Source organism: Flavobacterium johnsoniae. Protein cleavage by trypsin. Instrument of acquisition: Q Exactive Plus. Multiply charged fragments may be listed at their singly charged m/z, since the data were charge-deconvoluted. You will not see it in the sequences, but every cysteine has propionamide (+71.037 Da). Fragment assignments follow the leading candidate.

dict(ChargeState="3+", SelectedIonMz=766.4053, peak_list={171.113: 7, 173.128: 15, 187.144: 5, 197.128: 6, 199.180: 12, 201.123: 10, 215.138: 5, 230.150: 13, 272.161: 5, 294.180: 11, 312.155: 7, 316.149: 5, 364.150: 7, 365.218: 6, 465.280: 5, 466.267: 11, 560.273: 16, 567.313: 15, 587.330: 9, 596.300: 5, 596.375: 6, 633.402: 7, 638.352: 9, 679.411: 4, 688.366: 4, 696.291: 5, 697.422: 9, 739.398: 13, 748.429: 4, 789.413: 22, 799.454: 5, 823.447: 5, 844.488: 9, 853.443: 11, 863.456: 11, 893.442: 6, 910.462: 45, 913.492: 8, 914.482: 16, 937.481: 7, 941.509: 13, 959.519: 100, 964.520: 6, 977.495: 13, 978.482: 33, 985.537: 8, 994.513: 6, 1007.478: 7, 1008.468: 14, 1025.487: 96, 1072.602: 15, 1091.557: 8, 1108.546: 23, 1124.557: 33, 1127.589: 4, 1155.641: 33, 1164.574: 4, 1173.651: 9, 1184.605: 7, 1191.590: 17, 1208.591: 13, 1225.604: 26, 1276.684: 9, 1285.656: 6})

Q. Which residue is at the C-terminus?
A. Lysine, symbol K.

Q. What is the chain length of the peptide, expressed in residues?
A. A total of 22 residues.

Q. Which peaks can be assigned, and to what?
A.
171.11	b2
173.13	int(VT-CO)
187.14	int(IT-CO)
197.13	int(PV)
201.12	int(VT)
215.14	int(IT)
230.15	int(TK)
272.16	b3
294.18	y2
316.15	int(TVN[Deamidated])
364.15	int(TFD)
365.22	y3
466.27	y4
560.27	int(PVTFD)
567.31	y5
587.33	b11++
596.38	b6
638.35	y6
679.41	b7-H2O
697.42	b7
739.40	y7
844.49	b8
853.44	y8
893.44	y9-NH3
910.46	y9
941.51	b9-H2O
959.52	b9
1007.48	y10-H2O
1008.47	y10-NH3
1025.49	y10
1072.60	b10
1124.56	y11
1155.64	b11-H2O
1173.65	b11
1225.60	y12

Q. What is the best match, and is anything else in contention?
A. GITKPVTFDITVN[Deamidated]GNTATTAFK
ID confidence: secure